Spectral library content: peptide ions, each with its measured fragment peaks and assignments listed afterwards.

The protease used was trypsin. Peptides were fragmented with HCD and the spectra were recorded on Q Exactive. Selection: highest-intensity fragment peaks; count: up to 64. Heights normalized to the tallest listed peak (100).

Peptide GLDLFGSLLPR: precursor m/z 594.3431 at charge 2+
84.045,7;
84.081,5;
86.097,100 <imm(L/I)>;
96.769,14;
96.776,30;
101.071,5;
102.055,5;
110.071,12;
120.080,27 <imm(F)>;
129.102,11;
136.075,5;
143.117,33 <a(2)>;
157.133,6;
169.133,12;
171.112,37 <b(2)>;
173.128,11 <internal SL-CO>;
175.118,14 <y(1)>;
185.127,5;
187.071,4;
197.128,12;
201.122,25 <internal SL>;
215.138,4;
218.910,5;
218.929,4;
228.133,4;
229.117,11 <internal LD>;
239.113,35;
242.148,4;
272.170,31 <y(2)>;
286.138,64 <b(3)>;
340.152,4;
353.154,12;
353.216,6;
355.069,5;
356.070,12;
365.216,4;
371.228,14 <a(4)>;
385.253,13 <y(3)>;
388.183,4;
399.221,11 <b(4)>;
410.198,4;
411.186,19;
433.203,11 <internal DLFG>;
466.237,20;
494.247,4;
498.333,5 <y(4)>;
501.175,5;
522.228,5;
524.279,5;
567.286,4;
577.268,5;
578.257,6;
585.371,5 <y(5)>;
619.304,5;
642.390,82 <y(6)>;
690.352,6;
706.416,11;
734.318,14;
743.318,4;
789.460,72 <y(7)>;
902.536,14 <y(8)>;
946.439,4;
993.524,5;
1017.553,13
Reliability: almost certain

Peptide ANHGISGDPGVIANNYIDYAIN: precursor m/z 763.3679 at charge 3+
157.133,12 <internal IA-CO>;
172.107,6;
185.127,9 <internal IA>;
226.154,9;
229.092,8 <internal NN>;
229.117,12 <y(2)-NH3>;
246.143,47 <y(2)>;
251.100,6 <internal DY-CO>;
254.149,16 <internal PGV>;
279.095,8 <internal DY>;
300.127,8 <internal ANN>;
350.133,14 <internal DYA>;
367.233,6 <internal PGVI>;
392.155,7 <internal NNY>;
453.705,21 <b(10) 2+>;
463.209,12;
489.244,13;
493.250,16 <b(5)>;
503.238,45 <b(11) 2+>;
506.220,8 <internal NYID>;
531.251,6;
559.242,8;
559.779,15 <b(12) 2+>;
576.278,11;
595.300,9 <b(13) 2+>;
620.263,8;
626.286,6;
652.322,7 <b(14) 2+>;
691.299,12;
700.828,7 <b(15)-NH3 2+>;
709.340,33 <b(15) 2+>;
734.326,8;
752.328,73 <b(8)>;
768.364,8;
776.875,7;
782.363,15 <b(16)-NH3 2+>;
790.871,52 <b(16) 2+>;
804.383,17;
829.414,6;
837.334,10;
847.413,9 <b(17) 2+>;
854.359,10;
896.414,20 <b(18)-NH3 2+>;
904.926,25 <b(18) 2+>;
906.402,59 <b(10)>;
908.388,16;
925.398,12;
950.422,6;
965.436,6;
967.450,6 <y(8)-H2O>;
977.467,15 <a(11)>;
977.947,8 <b(19)-NH3 2+>;
978.456,11 <b(19)-NH3 2+ 13C>;
986.454,11 <b(19) 2+>;
988.445,6 <b(11)-NH3>;
1005.469,100 <b(11)>;
1013.466,11 <b(20)-NH3 2+>;
1021.462,10;
1038.480,9;
1057.524,11;
1118.550,37 <b(12)>;
1189.586,16 <b(13)>;
1303.621,7 <b(14)>;
1417.660,7 <b(15)>
Reliability: almost certain